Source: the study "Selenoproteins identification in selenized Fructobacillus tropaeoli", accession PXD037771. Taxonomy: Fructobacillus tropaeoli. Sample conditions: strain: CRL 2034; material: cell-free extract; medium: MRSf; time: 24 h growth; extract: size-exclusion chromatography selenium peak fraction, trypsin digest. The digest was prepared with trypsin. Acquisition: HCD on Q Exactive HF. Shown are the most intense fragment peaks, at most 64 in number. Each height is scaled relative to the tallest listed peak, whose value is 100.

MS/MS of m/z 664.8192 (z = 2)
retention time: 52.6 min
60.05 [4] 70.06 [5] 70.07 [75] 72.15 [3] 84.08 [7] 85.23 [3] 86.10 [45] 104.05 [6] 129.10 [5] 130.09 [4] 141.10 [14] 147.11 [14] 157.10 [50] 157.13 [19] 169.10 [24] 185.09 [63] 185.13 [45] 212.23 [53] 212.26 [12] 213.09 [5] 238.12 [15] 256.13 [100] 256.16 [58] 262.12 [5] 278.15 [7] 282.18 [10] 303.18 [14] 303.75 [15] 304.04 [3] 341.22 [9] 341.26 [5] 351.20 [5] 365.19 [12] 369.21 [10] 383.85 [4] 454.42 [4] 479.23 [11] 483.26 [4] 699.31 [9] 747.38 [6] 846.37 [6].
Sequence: SPALNFGYNSMK [near certain, 99%]
Elemental formula: C59H89N15O18S | Bonds covered: 9 of 11 | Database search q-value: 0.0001
Annotation: 256.13 (b3); 70.07 (immonium P); 185.09 (b2); 157.10 (a2); 185.13 (int(AL)); 86.10 (immonium L/I); 169.10 (int(PA)); 157.13 (int(AL-CO)); 238.12 (b3-H2O); 141.10 (int(PA-CO)); 147.11 (y1); 365.19 (y3); 479.23 (y4); 282.18 (int(PAL)); 369.21 (b4); 699.31 (y6); 341.22 (a4); 278.15 (y2); 84.08 (immonium K-NH3); 104.05 (immonium M); 129.10 (y1-H2O); 351.20 (b4-H2O); 262.12 (int(NF)); 130.09 (y1-NH3); 483.26 (b5); 60.05 (a1)